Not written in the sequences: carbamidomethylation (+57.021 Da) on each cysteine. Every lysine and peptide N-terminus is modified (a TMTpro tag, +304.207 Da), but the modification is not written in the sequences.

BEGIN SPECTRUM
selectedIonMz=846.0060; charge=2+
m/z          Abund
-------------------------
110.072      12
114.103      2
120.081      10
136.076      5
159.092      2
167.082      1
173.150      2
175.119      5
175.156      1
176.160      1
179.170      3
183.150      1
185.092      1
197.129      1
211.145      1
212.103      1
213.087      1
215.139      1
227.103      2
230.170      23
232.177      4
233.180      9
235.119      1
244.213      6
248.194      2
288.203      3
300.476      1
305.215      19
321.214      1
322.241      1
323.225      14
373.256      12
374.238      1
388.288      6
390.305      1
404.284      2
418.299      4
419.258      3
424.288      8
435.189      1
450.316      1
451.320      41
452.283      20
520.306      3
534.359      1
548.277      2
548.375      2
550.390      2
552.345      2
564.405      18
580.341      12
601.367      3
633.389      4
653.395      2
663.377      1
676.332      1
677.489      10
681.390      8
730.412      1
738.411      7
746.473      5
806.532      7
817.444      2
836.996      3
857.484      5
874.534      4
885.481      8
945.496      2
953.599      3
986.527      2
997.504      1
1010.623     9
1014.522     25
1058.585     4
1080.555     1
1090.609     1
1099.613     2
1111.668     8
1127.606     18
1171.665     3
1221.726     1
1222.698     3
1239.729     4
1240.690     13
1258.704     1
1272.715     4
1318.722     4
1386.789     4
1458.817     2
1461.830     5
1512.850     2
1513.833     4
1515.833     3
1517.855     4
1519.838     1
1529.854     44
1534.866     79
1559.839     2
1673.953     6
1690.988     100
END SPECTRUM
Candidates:
1. FQTGFEILK - 0.99
Modified residues: only the fixed ones
Molecular formula: C68[13C]14H129N13[15N]4O20
Bonds covered: 8 of 8
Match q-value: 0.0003
Taxon: Python bivittatus
Neutral mass: 1689.997 Da
Marked peaks: 120.081 = imm F | 305.215 = whole tag | 424.288 = a1 | 435.189 = int(TGFE) | 451.320 = y1 | 452.283 = b1 | 552.345 = a2 | 564.405 = y2 | 580.341 = b2 | 653.395 = a3 | 663.377 = b3-18 | 677.489 = y3 | 681.390 = b3 | 738.411 = b4 | 806.532 = y4 | 836.996 = precursor-18^2 | 857.484 = a5 | 885.481 = b5 | 953.599 = y5 | 986.527 = a6 | 997.504 = b6-17 | 1010.623 = y6 | 1014.522 = b6 | 1099.613 = a7 | 1111.668 = y7 | 1127.606 = b7 | 1221.726 = y8-18 | 1239.729 = y8 | 1240.690 = b8

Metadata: Source organism: Python bivittatus. Sample conditions: material: heart ventricle tissue; mixed: pooled feeding timepoints (TMT multiplex). Digestion protease: trypsin. What were the spectra measured on? Q Exactive HF-X. Multiply charged fragments may be listed at their singly charged m/z, since the data were charge-deconvoluted.